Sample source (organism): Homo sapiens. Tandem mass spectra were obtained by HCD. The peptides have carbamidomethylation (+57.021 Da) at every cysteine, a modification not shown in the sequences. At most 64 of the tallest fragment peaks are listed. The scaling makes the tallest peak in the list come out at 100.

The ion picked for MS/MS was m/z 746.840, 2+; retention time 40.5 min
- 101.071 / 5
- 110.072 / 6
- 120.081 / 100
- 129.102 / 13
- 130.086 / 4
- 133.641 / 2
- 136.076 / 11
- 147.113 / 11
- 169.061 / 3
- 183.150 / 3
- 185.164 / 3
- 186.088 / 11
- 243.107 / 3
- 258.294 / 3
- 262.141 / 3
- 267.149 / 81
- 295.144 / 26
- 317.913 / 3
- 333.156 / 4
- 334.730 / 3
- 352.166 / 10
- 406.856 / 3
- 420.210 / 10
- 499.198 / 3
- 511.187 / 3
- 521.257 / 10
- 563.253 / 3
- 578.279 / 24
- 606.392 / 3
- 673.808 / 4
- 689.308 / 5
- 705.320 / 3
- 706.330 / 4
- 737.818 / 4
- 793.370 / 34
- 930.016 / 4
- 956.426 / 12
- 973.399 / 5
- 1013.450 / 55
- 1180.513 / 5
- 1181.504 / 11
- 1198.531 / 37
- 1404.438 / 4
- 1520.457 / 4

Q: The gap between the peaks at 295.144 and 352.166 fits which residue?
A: The step is 57.022; glycine (G) has residue mass 57.021 and matches it.

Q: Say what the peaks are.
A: 147.113 is y1 | 262.141 is y2 | 420.210 is y4 | 521.257 is y5 | 578.279 is y6 | 706.330 is y7 | 793.370 is y8 | 956.426 is y9 | 1013.450 is y10 | 1198.531 is y12 | 295.144 is b2 | 352.166 is b3 | 129.102 is y1-18 | 130.086 is y1-17 | 689.308 is y7-17 | 1180.513 is y12-18 | 1181.504 is y12-17 | 267.149 is a2 | 186.088 is internal-GQ | 243.107 is internal-GQG | 333.156 is internal-FGQ | 101.071 is immonium Q | 120.081 is immonium F | 136.076 is immonium Y

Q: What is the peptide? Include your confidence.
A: FFGQGYSQGTGTDK, 0.99

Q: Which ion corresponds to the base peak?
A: m/z 120.081 represents immonium F, namely the immonium ion of phenylalanine.